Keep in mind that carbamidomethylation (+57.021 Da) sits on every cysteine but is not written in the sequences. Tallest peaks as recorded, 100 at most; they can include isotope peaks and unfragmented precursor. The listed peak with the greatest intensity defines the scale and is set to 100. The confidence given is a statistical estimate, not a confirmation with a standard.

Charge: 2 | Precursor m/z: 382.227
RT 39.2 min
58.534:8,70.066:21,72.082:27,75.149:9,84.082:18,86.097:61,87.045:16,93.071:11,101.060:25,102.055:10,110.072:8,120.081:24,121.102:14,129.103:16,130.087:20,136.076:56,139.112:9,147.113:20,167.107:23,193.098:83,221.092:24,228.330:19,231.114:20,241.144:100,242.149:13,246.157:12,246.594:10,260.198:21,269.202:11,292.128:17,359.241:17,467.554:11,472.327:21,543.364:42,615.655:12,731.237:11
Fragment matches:
193.10 a2
86.10 immonium L/I
136.08 immonium Y
543.36 y5
221.09 b2
472.33 y4
292.13 b3
359.24 y3
246.16 y2
Candidate sequences:
- GYALLAR [90%]
Mods: none
Chemical formula: C35H58N10O9
Calculated monoisotopic mass: 762.4388 Da
Share of listed intensity explained: 40%
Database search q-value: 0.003
Observed mass: 762.439 Da
Residues whose order the peaks leave open: G1-Y2, A6-R7

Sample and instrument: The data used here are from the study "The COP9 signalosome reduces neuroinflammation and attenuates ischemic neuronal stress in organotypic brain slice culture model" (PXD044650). The sample was prepared from Mus musculus. Urea lysis, reduction/alkylation, LysC and trypsin digestion, C18-SCX stage-tip prefractionation, Easy-nLC1200 C18 column, 140 min gradient, Q Exactive HF, label-free quantification. Recorded for this sample: strain: BV2; material: BV2 microglial cells lysate; time: 6 h. Proteins were digested with trypsin. Run on Q Exactive HF.